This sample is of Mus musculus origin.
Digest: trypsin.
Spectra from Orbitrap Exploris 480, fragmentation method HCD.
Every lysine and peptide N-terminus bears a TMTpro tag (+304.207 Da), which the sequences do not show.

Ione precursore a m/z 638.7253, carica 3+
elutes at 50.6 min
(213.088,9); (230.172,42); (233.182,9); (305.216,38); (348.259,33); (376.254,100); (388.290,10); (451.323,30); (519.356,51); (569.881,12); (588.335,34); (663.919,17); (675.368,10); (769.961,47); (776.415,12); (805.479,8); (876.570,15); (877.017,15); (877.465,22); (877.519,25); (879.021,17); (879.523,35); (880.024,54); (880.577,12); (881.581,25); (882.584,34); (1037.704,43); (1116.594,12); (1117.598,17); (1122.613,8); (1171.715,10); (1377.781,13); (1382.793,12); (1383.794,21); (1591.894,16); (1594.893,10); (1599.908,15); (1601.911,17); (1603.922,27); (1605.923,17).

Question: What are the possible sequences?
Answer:
#1 APDSTTPGKK | 99%

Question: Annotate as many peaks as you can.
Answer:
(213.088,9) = internal-PD; (230.172,42) = ?; (233.182,9) = ?; (305.216,38) = whole tag; (348.259,33) = a1; (376.254,100) = b1; (388.290,10) = ?; (451.323,30) = y1; (519.356,51) = y4^2+; (569.881,12) = y5^2+; (588.335,34) = b3; (663.919,17) = y7^2+; (675.368,10) = b4; (769.961,47) = y9^2+; (776.415,12) = b5; (805.479,8) = ?; (876.570,15) = ?; (877.017,15) = ?; (877.465,22) = b6; (877.519,25) = ?; (879.021,17) = ?; (879.523,35) = ?; (880.024,54) = ?; (880.577,12) = ?; (881.581,25) = ?; (882.584,34) = ?; (1037.704,43) = y4; (1116.594,12) = ?; (1117.598,17) = ?; (1122.613,8) = ?; (1171.715,10) = ?; (1377.781,13) = ?; (1382.793,12) = ?; (1383.794,21) = ?; (1591.894,16) = ?; (1594.893,10) = ?; (1599.908,15) = ?; (1601.911,17) = ?; (1603.922,27) = ?; (1605.923,17) = ?.

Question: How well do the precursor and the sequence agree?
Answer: That is an error of +7.2 ppm, since the calculated m/z is 638.7207.

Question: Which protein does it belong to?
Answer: Brefeldin A-inhibited guanine nucleotide-exchange protein 1 (Arfgef1, G3X9K3), residues 116 to 125.

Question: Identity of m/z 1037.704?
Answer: The peak at m/z 1037.704 comes from y4, that is, the last 4 residues (PGKK), charge 1+.

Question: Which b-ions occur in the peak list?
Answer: b1, b3, b4, b5 and b6.